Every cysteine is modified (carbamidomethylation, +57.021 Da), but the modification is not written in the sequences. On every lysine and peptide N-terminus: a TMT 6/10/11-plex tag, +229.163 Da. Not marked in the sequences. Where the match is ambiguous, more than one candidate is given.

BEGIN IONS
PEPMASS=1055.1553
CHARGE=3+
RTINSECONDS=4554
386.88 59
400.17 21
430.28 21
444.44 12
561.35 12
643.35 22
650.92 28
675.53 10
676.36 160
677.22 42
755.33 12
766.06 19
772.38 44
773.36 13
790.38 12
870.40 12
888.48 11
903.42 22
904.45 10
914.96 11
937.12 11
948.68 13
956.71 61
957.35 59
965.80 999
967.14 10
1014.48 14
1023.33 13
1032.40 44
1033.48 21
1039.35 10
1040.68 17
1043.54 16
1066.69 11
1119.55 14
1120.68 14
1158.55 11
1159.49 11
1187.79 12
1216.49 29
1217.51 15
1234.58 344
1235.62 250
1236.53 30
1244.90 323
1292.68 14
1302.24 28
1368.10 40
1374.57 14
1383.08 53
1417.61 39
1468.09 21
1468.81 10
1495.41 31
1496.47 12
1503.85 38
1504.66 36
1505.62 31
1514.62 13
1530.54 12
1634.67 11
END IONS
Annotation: 400.17: y3 +PQR, 643.35: y5 +SR, 386.88: y6^2 +E, 650.92: y11^2, 965.80: y17^2, 1244.90: y23^2, 1302.24: y24^2 +D, 1417.61: y26^2 +VM, 430.28: b2 +TV, 676.36: b4 +MD, 903.42: b7 +GGL, 1032.40: b8 +E, 1234.58: b10 +SD, 1383.08: b24^2, 1495.41: b26^2 +PQ, 677.22: b4 13C, 904.45: b7 13C, 1033.48: b8 13C, 1235.62: b10 13C
Sequence: TVMDGGLESDGPNMTENGLEDESRPQR
Chance of being right: 99%
Modifications: only the fixed ones
Precursor mass error: +1.4 ppm
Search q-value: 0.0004
Taxon: Homo sapiens
Neutral mass: 3162.444 Da
Order not fixed by the main ion series: G5-L7, S9-D10, G11-E16, N17-D21, S23-R24, P25-Q26

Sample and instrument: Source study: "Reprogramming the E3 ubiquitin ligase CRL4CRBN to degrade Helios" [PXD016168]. The sample was taken from Homo sapiens. The peptides result from digestion with trypsin. Instrument and fragmentation method: Orbitrap Fusion Lumos, CID. Low-resolution MS/MS; allow 0.5 m/z on fragment masses.